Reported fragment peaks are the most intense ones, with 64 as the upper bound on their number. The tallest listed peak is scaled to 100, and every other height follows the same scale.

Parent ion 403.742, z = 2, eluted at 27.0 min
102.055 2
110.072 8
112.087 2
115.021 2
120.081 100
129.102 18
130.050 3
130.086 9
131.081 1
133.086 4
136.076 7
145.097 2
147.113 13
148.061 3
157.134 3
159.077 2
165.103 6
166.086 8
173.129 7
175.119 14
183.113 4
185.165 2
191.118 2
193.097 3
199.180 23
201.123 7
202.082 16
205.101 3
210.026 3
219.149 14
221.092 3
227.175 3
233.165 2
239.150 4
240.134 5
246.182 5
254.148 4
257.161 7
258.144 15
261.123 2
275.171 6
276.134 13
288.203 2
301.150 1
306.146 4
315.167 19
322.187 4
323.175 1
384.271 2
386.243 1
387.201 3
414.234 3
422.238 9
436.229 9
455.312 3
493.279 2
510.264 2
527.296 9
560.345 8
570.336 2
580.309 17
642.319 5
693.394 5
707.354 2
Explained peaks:
ion	m/z
y1	147.113
y2	275.171
y3	422.238
y4	493.279
y5	580.309
y6	693.394
b2	227.175
y1-H2O	129.102
y1-NH3	130.086
y2-H2O	257.161
y2-NH3	258.144
a2	199.180
int(SA-CO)	131.081
int(SA)	159.077
int(LS-CO)	173.129
int(LS-H2O)	183.113
int(LS)	201.123
int(FQ)	276.134
int(SAF)	306.146
immonium F	120.081
Best match: ILSAFQK
Confidence in the match: fairly confident, 90%
Next best: ILGTFQK, doubtful, 5%
The evidence is split between these peptides.
Share of listed intensity explained: 56%; Backbone bonds with an ion: 6 of 6; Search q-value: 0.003; Specificity: one end was not made by the enzyme; Order not shown by the fragments: none

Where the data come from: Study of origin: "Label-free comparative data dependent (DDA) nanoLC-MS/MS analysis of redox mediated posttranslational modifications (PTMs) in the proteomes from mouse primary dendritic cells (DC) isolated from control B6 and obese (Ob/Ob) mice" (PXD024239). organism=Mus musculus. Proteolysis was carried out with trypsin. The instrument in this experiment was Q Exactive HF.